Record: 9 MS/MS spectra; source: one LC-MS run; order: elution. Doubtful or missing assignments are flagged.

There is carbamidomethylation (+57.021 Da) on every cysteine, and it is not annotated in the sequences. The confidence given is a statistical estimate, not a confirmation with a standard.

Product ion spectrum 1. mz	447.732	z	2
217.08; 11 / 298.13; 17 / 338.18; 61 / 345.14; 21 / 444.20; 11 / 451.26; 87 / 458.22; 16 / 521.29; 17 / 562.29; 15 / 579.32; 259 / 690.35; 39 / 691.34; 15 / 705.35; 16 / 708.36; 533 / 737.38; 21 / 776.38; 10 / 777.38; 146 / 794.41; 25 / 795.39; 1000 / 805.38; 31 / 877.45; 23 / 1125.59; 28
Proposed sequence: VSEQIYR [99%]
Formula: C39H63N11O13 | Theoretical neutral mass: 893.4607 Da | Intensity explained: 92% | Bond coverage: 5 of 6
Fragment matches: int SE = 217.08; b3-H2O+ = 298.13; y2+ = 338.18; int SEQ = 345.14; y3+ = 451.26; y4-NH3+ = 562.29; y4+ = 579.32; y5-H2O+ = 690.35; y5-NH3+ = 691.34; y5+ = 708.36; y6-H2O+ = 777.38; y6+ = 795.39

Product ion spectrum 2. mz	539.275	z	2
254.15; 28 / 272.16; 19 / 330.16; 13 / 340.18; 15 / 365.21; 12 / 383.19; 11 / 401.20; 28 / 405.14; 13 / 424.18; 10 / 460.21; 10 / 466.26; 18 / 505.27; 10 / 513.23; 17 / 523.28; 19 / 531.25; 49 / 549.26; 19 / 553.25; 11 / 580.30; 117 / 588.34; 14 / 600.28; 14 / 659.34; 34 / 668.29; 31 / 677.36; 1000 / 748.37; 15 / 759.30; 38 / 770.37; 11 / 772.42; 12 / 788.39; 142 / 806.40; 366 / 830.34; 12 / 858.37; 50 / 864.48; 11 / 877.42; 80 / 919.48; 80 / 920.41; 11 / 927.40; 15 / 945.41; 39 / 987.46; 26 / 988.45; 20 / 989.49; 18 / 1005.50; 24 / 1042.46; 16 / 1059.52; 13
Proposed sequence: SLAEKESDAK [75%]; or none of these [25%]
Fragment matches: b3-H2O+ = 254.15; b3+ = 272.16; b4-H2O+ = 383.19; b4+ = 401.20; int KESD = 460.21; y5-H2O+ = 531.25; y5+ = 549.26; y6-H2O+ = 659.34; y6+ = 677.36; y7-H2O+ = 788.39; y7+ = 806.40; y8+ = 877.42

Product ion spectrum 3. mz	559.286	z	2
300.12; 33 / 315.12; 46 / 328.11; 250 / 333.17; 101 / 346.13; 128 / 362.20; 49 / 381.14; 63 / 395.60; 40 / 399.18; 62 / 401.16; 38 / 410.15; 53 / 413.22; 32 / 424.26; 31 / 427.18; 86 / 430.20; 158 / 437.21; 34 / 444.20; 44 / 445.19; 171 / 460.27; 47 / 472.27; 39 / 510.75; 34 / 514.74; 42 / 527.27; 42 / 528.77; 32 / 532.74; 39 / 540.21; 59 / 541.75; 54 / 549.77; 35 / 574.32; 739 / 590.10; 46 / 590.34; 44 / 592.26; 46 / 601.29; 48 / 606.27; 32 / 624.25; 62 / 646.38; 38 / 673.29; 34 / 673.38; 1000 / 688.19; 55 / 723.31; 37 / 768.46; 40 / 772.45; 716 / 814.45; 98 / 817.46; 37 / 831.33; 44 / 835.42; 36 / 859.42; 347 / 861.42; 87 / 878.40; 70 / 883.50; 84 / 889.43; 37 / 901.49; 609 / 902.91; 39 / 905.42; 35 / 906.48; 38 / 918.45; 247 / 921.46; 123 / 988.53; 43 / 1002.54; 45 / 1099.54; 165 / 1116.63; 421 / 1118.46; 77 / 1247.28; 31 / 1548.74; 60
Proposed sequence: DTEVVLQADK [99%]
Formula: C47H80N12O19 | Theoretical neutral mass: 1116.5663 Da | Intensity explained: 51% | Bond coverage: 6 of 9
Fragment matches: b3-H2O+ = 328.11; y3+ = 333.17; b3+ = 346.13; b4-H2O+ = 427.18; y4-NH3+ = 444.20; b4+ = 445.19; y5+ = 574.32; y6+ = 673.38; y7+ = 772.45; y8+ = 901.49; y9+ = 1002.54

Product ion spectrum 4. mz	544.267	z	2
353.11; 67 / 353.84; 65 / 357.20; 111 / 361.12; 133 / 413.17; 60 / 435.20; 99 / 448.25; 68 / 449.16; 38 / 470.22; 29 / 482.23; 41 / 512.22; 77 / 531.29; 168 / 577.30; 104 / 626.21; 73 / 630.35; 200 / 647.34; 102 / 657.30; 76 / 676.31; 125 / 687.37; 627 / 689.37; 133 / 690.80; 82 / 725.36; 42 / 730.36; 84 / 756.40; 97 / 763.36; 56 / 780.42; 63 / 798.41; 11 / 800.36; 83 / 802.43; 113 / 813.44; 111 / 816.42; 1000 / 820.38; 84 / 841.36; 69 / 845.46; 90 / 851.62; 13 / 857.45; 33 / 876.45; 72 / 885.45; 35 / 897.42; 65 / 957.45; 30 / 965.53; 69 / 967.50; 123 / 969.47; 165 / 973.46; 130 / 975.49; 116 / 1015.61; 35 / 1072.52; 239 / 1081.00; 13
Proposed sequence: DGVEGVVEGAR [90%]
Formula: C44H74N14O18 | Theoretical neutral mass: 1086.5306 Da | Intensity explained: 36% | Bond coverage: 4 of 10
Fragment matches: y5+ = 531.29; y6+ = 630.35; y7+ = 687.37; y8-H2O+ = 798.41; y8+ = 816.42

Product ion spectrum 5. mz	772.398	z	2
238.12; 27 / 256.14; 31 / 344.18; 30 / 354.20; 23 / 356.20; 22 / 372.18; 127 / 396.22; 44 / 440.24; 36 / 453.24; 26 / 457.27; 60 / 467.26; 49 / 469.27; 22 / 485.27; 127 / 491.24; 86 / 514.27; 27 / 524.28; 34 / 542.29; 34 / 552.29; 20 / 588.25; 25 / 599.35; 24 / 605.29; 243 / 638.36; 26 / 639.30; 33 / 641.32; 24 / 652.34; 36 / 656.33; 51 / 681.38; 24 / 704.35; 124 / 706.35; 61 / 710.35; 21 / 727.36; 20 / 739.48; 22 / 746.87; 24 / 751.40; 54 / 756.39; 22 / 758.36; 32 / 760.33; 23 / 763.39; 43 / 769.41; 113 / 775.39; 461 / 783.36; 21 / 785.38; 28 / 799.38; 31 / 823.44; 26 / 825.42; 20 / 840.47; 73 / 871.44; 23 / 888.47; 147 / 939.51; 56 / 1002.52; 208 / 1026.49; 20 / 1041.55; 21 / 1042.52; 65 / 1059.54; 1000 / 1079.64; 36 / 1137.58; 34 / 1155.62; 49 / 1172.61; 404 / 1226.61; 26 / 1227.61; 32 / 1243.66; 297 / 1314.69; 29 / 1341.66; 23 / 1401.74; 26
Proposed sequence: AASAALGNLAVNTENK [99%]
Formula: C64H110N20O24 | Theoretical neutral mass: 1542.8002 Da | Intensity explained: 79% | Bond coverage: 11 of 15
Fragment matches: b5+ = 372.18; a6+ = 457.27; b6-H2O+ = 467.26; b6+ = 485.27; y4+ = 491.24; b7-H2O+ = 524.28; b7+ = 542.29; y5-NH3+ = 588.25; y5+ = 605.29; b8-NH3+ = 639.30; b8+ = 656.33; y6+ = 704.35; b9-H2O+ = 751.40; y7-NH3+ = 758.36; p-H2O++ = 763.39; b9+ = 769.41; y7+ = 775.39; y8-NH3+ = 871.44; y8+ = 888.47; b11+ = 939.51; y9+ = 1002.52; y10-NH3+ = 1042.52; y10+ = 1059.54; b13-NH3+ = 1137.58; y11+ = 1172.61; y12+ = 1243.66; y13+ = 1314.69; y14+ = 1401.74

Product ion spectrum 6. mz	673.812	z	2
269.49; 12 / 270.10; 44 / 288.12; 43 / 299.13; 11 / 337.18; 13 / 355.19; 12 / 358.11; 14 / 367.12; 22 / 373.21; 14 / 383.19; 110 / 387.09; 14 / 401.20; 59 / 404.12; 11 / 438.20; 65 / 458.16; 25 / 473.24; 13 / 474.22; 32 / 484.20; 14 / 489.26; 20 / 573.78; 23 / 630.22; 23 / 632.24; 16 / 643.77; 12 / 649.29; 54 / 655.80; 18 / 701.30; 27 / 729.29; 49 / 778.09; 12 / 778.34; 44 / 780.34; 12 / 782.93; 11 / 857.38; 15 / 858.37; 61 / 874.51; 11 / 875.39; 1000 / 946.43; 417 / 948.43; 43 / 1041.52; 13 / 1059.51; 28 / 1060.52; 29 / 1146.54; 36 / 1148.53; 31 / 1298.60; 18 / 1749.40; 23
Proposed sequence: (+42.01)-SASLAPECNEVK [99%]
Formula: C55H91N15O22S | Theoretical neutral mass: 1345.6184 Da | Intensity explained: 83% | Bond coverage: 7 of 11
Fragment matches: b3-H2O+ = 270.10; b3+ = 288.12; a4+ = 373.21; b4-H2O+ = 383.19; b4+ = 401.20; int ECN = 404.12; y7++ = 438.20; y4+ = 489.26; y10++ = 573.78; int PECNE = 630.22; y5+ = 649.29; int PECNEV = 729.29; y6+ = 778.34; y7-H2O+ = 857.38; b8+ = 858.37; y7+ = 875.39; y8+ = 946.43; y9+ = 1059.51; y9+ isotope = 1060.52; y10+ = 1146.54

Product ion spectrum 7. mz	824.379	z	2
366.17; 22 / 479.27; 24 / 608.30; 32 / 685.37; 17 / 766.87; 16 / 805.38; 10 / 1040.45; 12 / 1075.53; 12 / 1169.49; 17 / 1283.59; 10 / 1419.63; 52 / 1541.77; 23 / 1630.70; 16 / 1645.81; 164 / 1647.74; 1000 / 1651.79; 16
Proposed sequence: DIHIETDGQFTESR [90%]
Formula: C69H106N20O27 | Theoretical neutral mass: 1646.7536 Da | Intensity explained: 80% | Bond coverage: 5 of 13
Fragment matches: b3+ = 366.17; b5+ = 608.30; y13++ = 766.87; y9+ = 1040.45; y10+ = 1169.49; y12+ = 1419.63; p+ = 1647.74

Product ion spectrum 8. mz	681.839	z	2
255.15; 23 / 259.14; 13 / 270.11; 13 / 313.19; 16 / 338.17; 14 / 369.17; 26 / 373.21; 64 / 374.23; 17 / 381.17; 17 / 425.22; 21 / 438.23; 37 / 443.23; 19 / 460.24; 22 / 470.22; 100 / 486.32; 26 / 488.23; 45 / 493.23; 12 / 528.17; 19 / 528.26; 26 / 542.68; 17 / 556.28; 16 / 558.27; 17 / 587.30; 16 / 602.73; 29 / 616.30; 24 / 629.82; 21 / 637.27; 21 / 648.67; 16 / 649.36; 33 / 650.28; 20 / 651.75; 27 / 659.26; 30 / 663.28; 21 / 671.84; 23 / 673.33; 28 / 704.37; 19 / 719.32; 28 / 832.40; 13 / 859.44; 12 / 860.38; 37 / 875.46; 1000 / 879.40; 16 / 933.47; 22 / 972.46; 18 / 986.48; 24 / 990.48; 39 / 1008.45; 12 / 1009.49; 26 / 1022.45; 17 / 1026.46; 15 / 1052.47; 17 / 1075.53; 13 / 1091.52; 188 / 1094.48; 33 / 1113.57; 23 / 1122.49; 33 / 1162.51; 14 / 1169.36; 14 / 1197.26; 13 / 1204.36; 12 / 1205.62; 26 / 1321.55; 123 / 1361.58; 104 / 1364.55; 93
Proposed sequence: ASLSEPEYIPTR [90%]
Formula: C60H95N15O21 | Theoretical neutral mass: 1361.6827 Da | Intensity explained: 55% | Bond coverage: 4 of 11
Fragment matches: y2-NH3+ = 259.14; y3+ = 373.21; y7++ = 438.23; b5-H2O+ = 470.22; b5+ = 488.23; y5+ = 649.36; p-NH3++ = 673.33; y7+ = 875.46; b9-H2O+ = 972.46; y8-H2O+ = 986.48; b9+ = 990.48; y9+ = 1091.52

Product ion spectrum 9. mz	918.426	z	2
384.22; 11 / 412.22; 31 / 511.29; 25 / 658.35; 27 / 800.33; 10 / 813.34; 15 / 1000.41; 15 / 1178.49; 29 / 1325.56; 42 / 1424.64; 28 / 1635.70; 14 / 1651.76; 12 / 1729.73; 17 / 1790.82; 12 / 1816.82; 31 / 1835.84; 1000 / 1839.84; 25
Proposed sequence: SPNIVFDDCDLDQAVK [90%]
Formula: C78H122N20O29S | Theoretical neutral mass: 1834.8407 Da | Intensity explained: 90% | Bond coverage: 4 of 15
Fragment matches: a4+ = 384.22; b4+ = 412.22; b5+ = 511.29; b6+ = 658.35; y10+ = 1178.49; y11+ = 1325.56; y12+ = 1424.64; y14+ = 1651.76; p+ = 1835.84

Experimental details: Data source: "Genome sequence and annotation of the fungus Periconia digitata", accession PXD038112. This sample is of Periconia digitata origin. Sample details: strain: Y3 (CNCM I-4278); material: mycelium. enzyme=trypsin. The spectra were recorded on timsTOF Pro.